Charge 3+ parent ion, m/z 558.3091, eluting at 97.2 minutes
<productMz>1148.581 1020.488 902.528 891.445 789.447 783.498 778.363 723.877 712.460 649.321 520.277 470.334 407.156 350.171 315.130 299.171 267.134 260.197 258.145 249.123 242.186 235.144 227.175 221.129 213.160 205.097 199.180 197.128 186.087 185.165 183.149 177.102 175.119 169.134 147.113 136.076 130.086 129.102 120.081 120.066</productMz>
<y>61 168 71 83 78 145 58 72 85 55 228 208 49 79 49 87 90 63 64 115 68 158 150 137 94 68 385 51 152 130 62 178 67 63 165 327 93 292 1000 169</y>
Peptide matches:
#1 LLANLKEIEEPFEK (confidence 99%)
Matched intensity: 56%
Species: Dicentrarchus labrax
Precursor neutral mass: 1671.905 Da
Peak annotations: 120.08 -> immonium F; 199.18 -> a2; 129.10 -> y1-H2O; 520.28 -> y4; 1020.49 -> y8; 147.11 -> y1; 186.09 -> int(AN); 227.18 -> b2; 130.09 -> y1-NH3; 299.17 -> int(LAN); 891.45 -> y7; 723.88 -> y12(2+); 242.19 -> int(LK); 258.15 -> y2-H2O; 1148.58 -> y9; 778.36 -> y6; 649.32 -> y5

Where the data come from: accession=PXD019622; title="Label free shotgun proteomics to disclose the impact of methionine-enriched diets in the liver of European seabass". The specimen is from Dicentrarchus labrax. Sample conditions: material: liver; time: 85 days of feeding. Protease: trypsin. Instrument | Q Exactive.